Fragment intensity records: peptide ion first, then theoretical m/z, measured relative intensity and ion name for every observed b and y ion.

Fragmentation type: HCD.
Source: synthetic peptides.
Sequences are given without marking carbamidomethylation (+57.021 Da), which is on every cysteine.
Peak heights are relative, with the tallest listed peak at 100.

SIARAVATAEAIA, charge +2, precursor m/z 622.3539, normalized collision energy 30
<peaks>
201.12  7 (b2)
203.14  20 (y2)
272.16  4 (b3)
274.18  2 (y3)
385.73  6 (b8^2)
421.25  16 (b9^2)
428.26  2 (b4)
485.77  50 (b10^2)
499.30  1 (b5)
521.29  14 (b11^2)
598.37  11 (b6)
669.40  13 (b7)
770.45  16 (b8)
841.49  25 (b9)
970.53  38 (b10)
1041.57  100 (b11)
</peaks>

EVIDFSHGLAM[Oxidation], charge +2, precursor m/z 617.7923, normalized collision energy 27
<peaks>
166.05  64 (y1)
229.12  73 (b2)
237.09  51 (y2)
342.20  5 (b3)
350.17  1 (y3)
389.68  2 (y7^2)
407.20  5 (y4)
447.19  3 (y8^2)
457.23  4 (b4)
503.74  22 (y9^2)
544.25  10 (y5)
604.30  1 (b5)
631.29  31 (y6)
778.36  37 (y7)
828.39  2 (b7)
885.41  7 (b8)
893.38  100 (y8)
998.49  19 (b9)
1006.47  87 (y9)
1069.53  18 (b10)
1105.53  1 (y10)
</peaks>

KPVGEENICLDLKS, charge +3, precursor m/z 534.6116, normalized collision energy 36
<peaks>
106.05  19 (y1)
226.15  16 (b2)
234.14  53 (y2)
288.17  4 (y5^2)
320.67  4 (b6^2)
325.22  30 (b3)
347.23  40 (y3)
368.19  16 (y6^2)
377.69  14 (b7^2)
382.24  5 (b4)
424.73  5 (y7^2)
434.23  11 (b8^2)
462.26  37 (y4)
511.29  26 (b5)
514.25  2 (b9^2)
575.34  47 (y5)
640.33  32 (b6)
735.37  60 (y6)
737.37  25 (y13^2)
754.37  100 (b7)
848.45  5 (y7)
867.46  23 (b8)
1027.49  4 (b9)
</peaks>

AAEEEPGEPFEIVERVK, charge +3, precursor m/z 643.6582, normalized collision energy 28
<peaks>
143.08  15 (b2)
147.11  2 (y1)
272.12  6 (b3)
401.17  5 (b4)
530.21  3 (b5)
531.32  2 (y4)
558.82  16 (y9^2)
630.39  4 (y5)
651.86  6 (y11^2)
700.38  100 (y12^2)
743.48  3 (y6)
764.90  14 (y13^2)
829.43  17 (y14^2)
872.52  3 (y7)
893.95  19 (y15^2)
929.47  2 (y16^2)
1019.59  2 (y8)
1116.64  14 (y9)
</peaks>